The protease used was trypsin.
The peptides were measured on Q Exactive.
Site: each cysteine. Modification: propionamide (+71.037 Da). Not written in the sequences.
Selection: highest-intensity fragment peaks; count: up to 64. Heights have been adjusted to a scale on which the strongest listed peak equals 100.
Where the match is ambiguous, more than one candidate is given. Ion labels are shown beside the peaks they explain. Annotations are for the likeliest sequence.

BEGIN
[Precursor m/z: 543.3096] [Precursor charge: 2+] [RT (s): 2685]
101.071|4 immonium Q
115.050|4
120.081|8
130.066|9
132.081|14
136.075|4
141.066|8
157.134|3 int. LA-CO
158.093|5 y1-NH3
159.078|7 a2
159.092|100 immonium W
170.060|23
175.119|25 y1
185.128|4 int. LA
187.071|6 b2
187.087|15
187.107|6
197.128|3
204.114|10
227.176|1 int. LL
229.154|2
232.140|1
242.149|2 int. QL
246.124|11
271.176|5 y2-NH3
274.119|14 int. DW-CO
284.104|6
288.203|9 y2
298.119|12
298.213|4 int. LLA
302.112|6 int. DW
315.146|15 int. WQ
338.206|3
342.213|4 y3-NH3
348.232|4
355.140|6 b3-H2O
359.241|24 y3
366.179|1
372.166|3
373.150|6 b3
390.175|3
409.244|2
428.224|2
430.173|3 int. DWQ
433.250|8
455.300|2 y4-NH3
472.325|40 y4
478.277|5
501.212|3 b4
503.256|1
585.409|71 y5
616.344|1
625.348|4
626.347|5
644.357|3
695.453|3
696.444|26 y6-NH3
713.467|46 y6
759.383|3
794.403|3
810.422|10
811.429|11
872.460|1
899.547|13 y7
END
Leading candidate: ADWQLLAIR
Assignment confidence: near certain
Could also be: none close
Modifications: none | Molecular formula: C50H80N14O13 | Theoretical neutral mass: 1084.6029 Da | Share of listed intensity explained: 68% | Neutral mass: 1084.605 Da | Stretches of unproven order: A1-D2